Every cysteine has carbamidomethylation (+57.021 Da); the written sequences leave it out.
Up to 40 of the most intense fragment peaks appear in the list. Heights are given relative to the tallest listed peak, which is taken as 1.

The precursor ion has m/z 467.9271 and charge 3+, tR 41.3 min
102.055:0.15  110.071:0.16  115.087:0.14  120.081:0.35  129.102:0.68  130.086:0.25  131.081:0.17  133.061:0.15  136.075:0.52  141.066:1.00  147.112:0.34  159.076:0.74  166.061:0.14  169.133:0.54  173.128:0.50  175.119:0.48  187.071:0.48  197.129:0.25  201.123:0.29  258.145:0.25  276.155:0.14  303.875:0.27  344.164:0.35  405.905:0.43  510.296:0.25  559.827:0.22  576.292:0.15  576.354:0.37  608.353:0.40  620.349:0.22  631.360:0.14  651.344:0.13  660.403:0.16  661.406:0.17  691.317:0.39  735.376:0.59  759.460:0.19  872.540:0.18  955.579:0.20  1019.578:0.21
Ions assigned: 147.112 [y1], 276.155 [y2], 631.360 [y5], 759.460 [y6], 872.540 [y7], 1019.578 [y8], 510.296 [y8 2+], 559.827 [y9 2+], 608.353 [y10 2+], 405.905 [y10 3+], 187.071 [b2], 129.102 [y1-H2O], 130.086 [y1-NH3], 258.145 [y2-H2O], 955.579 [y8-CH4SO], 576.354 [y10-CH4SO 2+], 159.076 [a2], 344.164 [int PVM(ox)], 102.055 [imm. E]
Ranking:
1. ADPVM(ox)IKEILEK (99%)
PTMs: oxidation on M5
Molecular formula: C62H108N14O20S
Calculated mass: 1400.7585 Da
Intensity explained: 47%
Cleavages seen: 8 of 11
Source protein: Glutamyl-tRNA(Gln) amidotransferase subunit B, mitochondrial (GATB, O75879)
Position in protein: 542-553
Protein's organism: Homo sapiens
Observed mass: 1400.759 Da

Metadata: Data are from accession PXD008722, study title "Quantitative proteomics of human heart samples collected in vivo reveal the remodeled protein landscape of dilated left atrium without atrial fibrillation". Sample: Homo sapiens. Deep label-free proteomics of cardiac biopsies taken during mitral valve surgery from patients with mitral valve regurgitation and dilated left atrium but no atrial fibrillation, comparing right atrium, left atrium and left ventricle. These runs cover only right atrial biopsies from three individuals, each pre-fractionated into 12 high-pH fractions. Sample details: material: right atrium biopsy; clinical group: mitral valve regurgitation; fraction: 4. For digestion, trypsin was used. For these measurements the instrument was Q Exactive and fragmentation was done by HCD.